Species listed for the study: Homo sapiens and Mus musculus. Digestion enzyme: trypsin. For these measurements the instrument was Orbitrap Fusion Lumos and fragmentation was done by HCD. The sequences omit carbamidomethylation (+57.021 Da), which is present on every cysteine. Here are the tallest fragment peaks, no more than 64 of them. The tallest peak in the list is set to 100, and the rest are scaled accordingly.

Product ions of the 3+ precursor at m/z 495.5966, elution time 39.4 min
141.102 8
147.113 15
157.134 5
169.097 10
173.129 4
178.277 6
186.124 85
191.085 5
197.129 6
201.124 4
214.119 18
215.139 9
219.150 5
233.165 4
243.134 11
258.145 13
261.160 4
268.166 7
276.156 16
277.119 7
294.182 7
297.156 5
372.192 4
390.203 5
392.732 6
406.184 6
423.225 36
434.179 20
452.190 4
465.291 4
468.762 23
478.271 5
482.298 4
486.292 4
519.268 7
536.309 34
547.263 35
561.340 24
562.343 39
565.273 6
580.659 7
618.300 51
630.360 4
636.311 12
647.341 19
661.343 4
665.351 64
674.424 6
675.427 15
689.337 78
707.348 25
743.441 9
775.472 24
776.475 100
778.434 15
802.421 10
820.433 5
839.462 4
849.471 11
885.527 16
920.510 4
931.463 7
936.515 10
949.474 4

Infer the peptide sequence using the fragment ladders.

For the precursor at m/z 495.5966 in charge state 3+, the neutral mass is 1483.768 Da.

y fragments, read from the C-terminus, starting with one water and one proton (19.018):
y1 147.113: +128.095 = K
y2 276.156: +129.043 = E
y3 423.225: +147.069 = F
y4 536.309: +113.084 = L/I
y5 665.351: +129.042 = E
y6 778.434: +113.083 = L/I
y7 849.471: +71.037 = A
y8 920.510: +71.039 = A
From the end of the y ladder to the whole peptide (MH+): 564.27 = a gap of unknown composition

b series, N-terminal end first, starting from the mass of a proton (1.007):
b 452.190: +451.183 = a gap of unknown composition
b 565.273: +113.083 = L/I
b 636.311: +71.038 = A
b 707.348: +71.037 = A
b 820.433: +113.085 = L/I
b 949.474: +129.041 = E

Partial sequence: <451.183>LAALELFEK. Any L could be I.

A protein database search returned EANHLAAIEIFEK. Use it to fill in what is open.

EANH weighs 451.182, for the gap of 451.183.
Whole peptide: calculated 1483.767 Da, measured 1483.768.

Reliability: 0.99
Marked peaks: y1 147.113 | y2 276.156 | y3 423.225 | y4 536.309 | y5 665.351 | y6 778.434 | y7 849.471 | y8 920.510 | b4 452.190 | b5 565.273 | b6 636.311 | b7 707.348 | b8 820.433 | b9 949.474 | y2-H2O 258.145 | y5-H2O 647.341 | b4-H2O 434.179 | b5-H2O 547.263 | b6-H2O 618.300 | b7-H2O 689.337 | b8-H2O 802.421 | b9-H2O 931.463 | int(IE-CO) 215.139 | int(IF-CO) 233.165 | int(IE) 243.134 | int(IF) 261.160 | int(FE) 277.119 | int(EIF-H2O) 372.192 | int(EIF) 390.203